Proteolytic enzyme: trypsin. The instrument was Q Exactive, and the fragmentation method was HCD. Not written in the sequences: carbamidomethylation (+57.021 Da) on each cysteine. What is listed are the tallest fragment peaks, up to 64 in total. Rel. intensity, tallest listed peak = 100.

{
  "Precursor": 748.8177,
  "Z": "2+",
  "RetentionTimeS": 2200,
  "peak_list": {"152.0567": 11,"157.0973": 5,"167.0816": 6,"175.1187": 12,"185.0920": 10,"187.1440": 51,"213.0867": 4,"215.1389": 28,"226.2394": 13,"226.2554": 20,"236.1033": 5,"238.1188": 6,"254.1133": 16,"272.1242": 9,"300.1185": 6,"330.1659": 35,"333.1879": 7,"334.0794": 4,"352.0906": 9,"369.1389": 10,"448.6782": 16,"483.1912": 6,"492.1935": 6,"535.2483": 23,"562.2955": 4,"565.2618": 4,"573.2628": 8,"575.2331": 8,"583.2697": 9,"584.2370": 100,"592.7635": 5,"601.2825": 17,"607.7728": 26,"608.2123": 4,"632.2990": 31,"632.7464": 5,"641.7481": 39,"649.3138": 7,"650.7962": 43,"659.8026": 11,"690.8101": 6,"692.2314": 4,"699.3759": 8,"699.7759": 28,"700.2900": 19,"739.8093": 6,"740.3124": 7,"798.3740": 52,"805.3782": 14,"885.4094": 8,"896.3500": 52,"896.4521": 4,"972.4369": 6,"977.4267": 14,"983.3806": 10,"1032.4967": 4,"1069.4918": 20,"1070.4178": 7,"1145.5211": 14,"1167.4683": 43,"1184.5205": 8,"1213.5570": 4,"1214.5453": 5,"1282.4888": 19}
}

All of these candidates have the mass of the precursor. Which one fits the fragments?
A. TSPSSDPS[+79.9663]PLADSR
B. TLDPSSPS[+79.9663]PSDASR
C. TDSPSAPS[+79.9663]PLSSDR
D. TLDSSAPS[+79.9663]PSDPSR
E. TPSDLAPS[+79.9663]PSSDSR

B; TLDPSSPS[+79.9663]PSDASR. Count the b and y ions that match: 2 for A, 16 for B, 1 for C, 7 for D and 3 for E.

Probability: 0.98
Fragment matches: 175.1187 -> y1, 333.1879 -> y3, 535.2483 -> y5, 632.2990 -> y6, 896.3500 -> y8, 448.6782 -> y8 2+, 983.3806 -> y9, 492.1935 -> y9 2+, 1070.4178 -> y10, 1167.4683 -> y11, 584.2370 -> y11 2+, 1282.4888 -> y12, 641.7481 -> y12 2+, 215.1389 -> b2, 330.1659 -> b3, 601.2825 -> b6, 798.3740 -> y8-H3PO4, 885.4094 -> y9-H3PO4, 483.1912 -> y9-H2O 2+, 972.4369 -> y10-H3PO4, 1069.4918 -> y11-H3PO4, 575.2331 -> y11-H2O 2+, 1184.5205 -> y12-H3PO4, 592.7635 -> y12-H3PO4 2+, 632.7464 -> y12-H2O 2+, 583.2697 -> b6-H2O, 187.1440 -> a2, 739.8093 -> prec-H2O 2+, 157.0973 -> internal PS-CO, 167.0816 -> internal PS-H2O, 185.0920 -> internal PS, 213.0867 -> internal DP, 254.1133 -> internal PSS-H2O, 272.1242 -> internal PSS, 300.1185 -> internal DPS, 334.0794 -> internal SPS[+79.9663]-H2O, 352.0906 -> internal SPS[+79.9663], 740.3124 -> prec-H2O 2+ iso1